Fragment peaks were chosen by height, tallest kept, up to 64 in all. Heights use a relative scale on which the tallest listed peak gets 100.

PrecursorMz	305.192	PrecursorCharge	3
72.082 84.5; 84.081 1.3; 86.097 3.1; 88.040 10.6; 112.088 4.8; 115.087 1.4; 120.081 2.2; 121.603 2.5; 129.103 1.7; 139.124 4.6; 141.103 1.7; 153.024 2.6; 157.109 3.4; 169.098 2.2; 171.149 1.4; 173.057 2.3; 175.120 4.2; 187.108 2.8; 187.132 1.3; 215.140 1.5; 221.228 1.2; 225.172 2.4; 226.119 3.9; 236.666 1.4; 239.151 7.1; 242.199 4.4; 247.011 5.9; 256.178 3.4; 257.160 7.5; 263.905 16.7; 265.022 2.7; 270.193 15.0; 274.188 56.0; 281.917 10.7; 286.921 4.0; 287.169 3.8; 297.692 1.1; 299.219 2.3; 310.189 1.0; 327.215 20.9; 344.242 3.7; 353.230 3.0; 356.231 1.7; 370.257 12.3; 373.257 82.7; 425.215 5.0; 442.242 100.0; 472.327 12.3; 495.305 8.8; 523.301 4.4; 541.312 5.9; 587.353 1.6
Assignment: RLGDVVRV
Confidence: very high
Alternatives: none close
PTMs: none
Molecular formula: C39H72N14O11
Theoretical neutral mass: 912.5505 Da
Intensity explained: 78%
Protein: GH3 domain-containing protein (GHDC, Q8N2G8)
Protein positions: 363-370
Organism: Homo sapiens
Precursor neutral mass: 912.554 Da
Order taken from the database: R1-L2, R7-V8
Peak assignments: y2 (274.19), y3 (373.26), y3++ (187.13), y4 (472.33), y4++ (236.67), y5 (587.35), b2 (270.19), b3 (327.22), b4 (442.24), b5 (541.31), y2-H2O (256.18), y2-NH3 (257.16), y3-NH3 (356.23), b3-NH3 (310.19), b4-NH3 (425.22), b5-H2O (523.30), a2 (242.20), a3 (299.22), internal-GD (173.06), V immonium (72.08), L/I immonium (86.10), D immonium (88.04), R-NH3 immonium (112.09)

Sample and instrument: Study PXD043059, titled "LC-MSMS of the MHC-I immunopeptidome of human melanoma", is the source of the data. Sample species: Homo sapiens. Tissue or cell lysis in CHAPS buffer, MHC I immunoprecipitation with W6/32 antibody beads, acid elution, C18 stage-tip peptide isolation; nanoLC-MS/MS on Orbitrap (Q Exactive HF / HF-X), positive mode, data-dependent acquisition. Sample conditions: extract: MHC class I immunoprecipitated peptides. These are peptides measured without any protease digest.